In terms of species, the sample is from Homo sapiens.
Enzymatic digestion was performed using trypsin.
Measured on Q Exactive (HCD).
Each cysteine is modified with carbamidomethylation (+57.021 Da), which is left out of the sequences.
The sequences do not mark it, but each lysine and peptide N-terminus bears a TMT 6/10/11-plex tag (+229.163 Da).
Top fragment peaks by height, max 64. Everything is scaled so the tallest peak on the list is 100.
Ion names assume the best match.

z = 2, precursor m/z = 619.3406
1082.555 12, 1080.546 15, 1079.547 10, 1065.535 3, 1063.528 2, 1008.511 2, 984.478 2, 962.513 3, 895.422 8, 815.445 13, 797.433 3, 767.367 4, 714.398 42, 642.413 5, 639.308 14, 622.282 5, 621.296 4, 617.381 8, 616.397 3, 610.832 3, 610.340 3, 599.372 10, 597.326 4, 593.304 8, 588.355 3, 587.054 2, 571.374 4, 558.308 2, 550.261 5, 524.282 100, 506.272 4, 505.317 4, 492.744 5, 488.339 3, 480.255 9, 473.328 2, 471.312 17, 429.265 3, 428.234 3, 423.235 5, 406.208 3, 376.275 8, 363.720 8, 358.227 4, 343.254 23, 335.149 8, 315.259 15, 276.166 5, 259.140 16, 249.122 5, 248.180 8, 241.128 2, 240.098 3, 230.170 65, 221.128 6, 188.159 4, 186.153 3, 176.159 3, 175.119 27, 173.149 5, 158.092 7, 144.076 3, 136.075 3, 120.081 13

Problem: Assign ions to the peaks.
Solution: 175.119 (y1) | 276.166 (y2) | 423.235 (y3) | 524.282 (y4) | 639.308 (y5) | 767.367 (y6) | 895.422 (y7) | 343.254 (b1) | 471.312 (b2) | 599.372 (b3) | 714.398 (b4) | 815.445 (b5) | 962.513 (b6) | 158.092 (y1-NH3) | 259.140 (y2-NH3) | 406.208 (y3-NH3) | 506.272 (y4-H2O) | 621.296 (y5-H2O) | 622.282 (y5-NH3) | 797.433 (b5-H2O) | 315.259 (a1) | 571.374 (a3) | 610.340 (parent-H2O^2+) | 610.832 (parent-NH3^2+) | 221.128 (int(TF-CO)) | 249.122 (int(TF)) | 120.081 (F immonium) | 230.170 (cleaved tag)

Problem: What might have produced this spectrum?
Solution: IQQN(+0.98)TFTR 99%

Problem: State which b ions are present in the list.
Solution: b1, b2, b3, b4, b5 and b6.